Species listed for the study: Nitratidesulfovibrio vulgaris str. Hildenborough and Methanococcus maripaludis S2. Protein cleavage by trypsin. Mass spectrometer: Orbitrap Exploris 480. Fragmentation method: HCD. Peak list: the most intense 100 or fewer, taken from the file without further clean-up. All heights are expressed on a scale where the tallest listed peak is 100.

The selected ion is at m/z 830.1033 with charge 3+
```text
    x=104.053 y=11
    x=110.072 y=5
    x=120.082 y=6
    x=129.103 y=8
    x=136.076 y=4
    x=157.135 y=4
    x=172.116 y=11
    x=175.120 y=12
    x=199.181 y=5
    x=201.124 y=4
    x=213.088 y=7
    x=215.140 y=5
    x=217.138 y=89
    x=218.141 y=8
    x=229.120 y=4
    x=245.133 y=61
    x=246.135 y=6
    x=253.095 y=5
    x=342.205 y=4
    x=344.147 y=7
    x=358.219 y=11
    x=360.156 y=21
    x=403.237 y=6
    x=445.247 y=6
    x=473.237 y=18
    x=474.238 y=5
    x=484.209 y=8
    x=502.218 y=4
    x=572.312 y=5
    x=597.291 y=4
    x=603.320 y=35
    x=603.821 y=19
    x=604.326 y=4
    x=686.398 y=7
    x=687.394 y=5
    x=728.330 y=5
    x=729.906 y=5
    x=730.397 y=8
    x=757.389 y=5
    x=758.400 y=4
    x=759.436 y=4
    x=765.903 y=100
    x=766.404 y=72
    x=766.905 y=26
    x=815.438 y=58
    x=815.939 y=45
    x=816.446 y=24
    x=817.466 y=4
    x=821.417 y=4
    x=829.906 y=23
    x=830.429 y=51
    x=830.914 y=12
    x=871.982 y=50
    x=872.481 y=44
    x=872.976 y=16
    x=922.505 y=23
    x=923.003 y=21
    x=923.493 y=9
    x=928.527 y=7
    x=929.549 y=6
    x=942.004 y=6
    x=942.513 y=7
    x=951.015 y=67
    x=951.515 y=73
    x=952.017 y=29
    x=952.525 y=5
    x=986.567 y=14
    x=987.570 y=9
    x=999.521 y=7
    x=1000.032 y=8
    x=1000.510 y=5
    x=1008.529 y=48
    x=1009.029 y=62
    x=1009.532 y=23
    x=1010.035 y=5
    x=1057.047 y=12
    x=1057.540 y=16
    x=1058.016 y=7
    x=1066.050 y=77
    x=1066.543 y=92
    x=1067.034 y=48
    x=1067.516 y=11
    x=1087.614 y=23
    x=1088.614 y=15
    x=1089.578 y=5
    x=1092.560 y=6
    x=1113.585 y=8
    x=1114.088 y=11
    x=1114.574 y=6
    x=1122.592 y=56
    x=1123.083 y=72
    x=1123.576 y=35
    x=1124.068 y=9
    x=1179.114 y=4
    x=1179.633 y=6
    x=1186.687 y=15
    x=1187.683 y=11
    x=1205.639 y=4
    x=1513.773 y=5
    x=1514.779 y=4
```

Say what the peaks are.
[(175.120, "y1 +R"), (403.237, "y3 +VE"), (1205.639, "y10"), (603.320, "y10^2"), (765.903, "y13^2 +PLD"), (815.438, "y14^2 +V"), (871.982, "y15^2 +L"), (922.505, "y16^2 +T"), (951.015, "y17^2 +G"), (1008.529, "y18^2 +D"), (1066.050, "y19^2 +D"), (1122.592, "y20^2 +L"), (1179.114, "y21^2 +L"), (245.133, "b2 +ML"), (358.219, "b3 +L"), (1513.773, "y13-NH3"), (757.389, "y13-NH3^2"), (942.004, "y17-H2O^2"), (999.521, "y18-H2O^2"), (1057.047, "y19-H2O^2"), (1113.585, "y20-H2O^2"), (728.330, "b7-H2O"), (217.138, "a2"), (201.124, "LD-CO internal"), (215.140, "TL internal"), (229.120, "LD internal"), (342.205, "LLD internal"), (344.147, "LDD internal"), (104.053, "immonium M"), (120.082, "immonium F"), (218.141, "a2 isotope"), (246.135, "b2 isotope"), (603.821, "y10^2 isotope"), (604.326, "y10^2 2nd isotope"), (766.404, "y13^2 isotope"), (766.905, "y13^2 2nd isotope"), (815.939, "y14^2 isotope"), (816.446, "y14^2 2nd isotope"), (872.481, "y15^2 isotope"), (872.976, "y15^2 2nd isotope"), (923.003, "y16^2 isotope"), (942.513, "y17-H2O^2 isotope"), (951.515, "y17^2 isotope"), (952.017, "y17^2 2nd isotope"), (952.525, "y17^2 3rd isotope"), (1009.029, "y18^2 isotope"), (1009.532, "y18^2 2nd isotope"), (1010.035, "y18^2 3rd isotope"), (1057.540, "y19-H2O^2 isotope"), (1066.543, "y19^2 isotope"), (1114.088, "y20-H2O^2 isotope"), (1514.779, "y13-NH3 isotope")]

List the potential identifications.
MLLDDGTLVPLDVAAFREEVER (0.99)

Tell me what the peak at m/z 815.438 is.
m/z 815.438 represents y14^2, namely the last 14 residues (VPLDVAAFREEVER), charge 2+.

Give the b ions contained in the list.
b2 and b3.

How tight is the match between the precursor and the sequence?
+8.1 ppm, based on a calculated m/z of 830.0966.